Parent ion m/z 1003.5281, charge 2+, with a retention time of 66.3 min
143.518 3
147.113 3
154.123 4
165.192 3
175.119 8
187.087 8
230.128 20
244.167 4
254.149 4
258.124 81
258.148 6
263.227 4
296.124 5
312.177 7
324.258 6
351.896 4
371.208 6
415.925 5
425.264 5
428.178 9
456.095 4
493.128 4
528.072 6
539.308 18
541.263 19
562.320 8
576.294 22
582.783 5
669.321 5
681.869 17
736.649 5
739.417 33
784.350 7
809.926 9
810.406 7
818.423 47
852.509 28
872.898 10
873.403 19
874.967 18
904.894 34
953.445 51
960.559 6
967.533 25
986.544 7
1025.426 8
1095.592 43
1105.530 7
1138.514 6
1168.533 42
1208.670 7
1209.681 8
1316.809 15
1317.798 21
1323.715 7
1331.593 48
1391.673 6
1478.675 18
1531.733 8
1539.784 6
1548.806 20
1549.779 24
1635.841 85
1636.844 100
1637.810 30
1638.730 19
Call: AWIPSENIQDITVNIHR
Posterior probability: 0.99
Competing matches: none found
PTMs: none
Monoisotopic mass: 2005.0381 Da
Intensity explained: 50%
Source protein: Zinc finger MYND domain-containing protein 11 (ZMYND11, Q15326)
Residues: 318-334
Order not fixed by the main ion series: A1-W2, P4-N7, T12-V13
Labelled peaks:
  175.119 y1 +R
  312.177 y2 +H
  425.264 y3 +I
  539.308 y4 +N
  739.417 y6 +TV
  852.509 y7 +I
  967.533 y8 +D
  1095.592 y9 +Q
  1208.670 y10 +I
  1635.841 y14
  818.423 y14 2+
  874.967 y15 2+ +I
  258.124 b2 +AW
  371.208 b3 +I
  230.128 a2
  428.178 int. PSEN
  541.263 int. PSENI
  669.321 int. PSENIQ
  1209.681 y10 iso1
  1636.844 y14 iso1

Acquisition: The sample under study is from Homo sapiens. Experimental condition: strain: U2OS; treatment: hydroxyurea; time: 24 h; extract: His10-SUMO-2 conjugate purification (denaturing). Cleavage enzyme: trypsin. MS/MS fragmentation: HCD.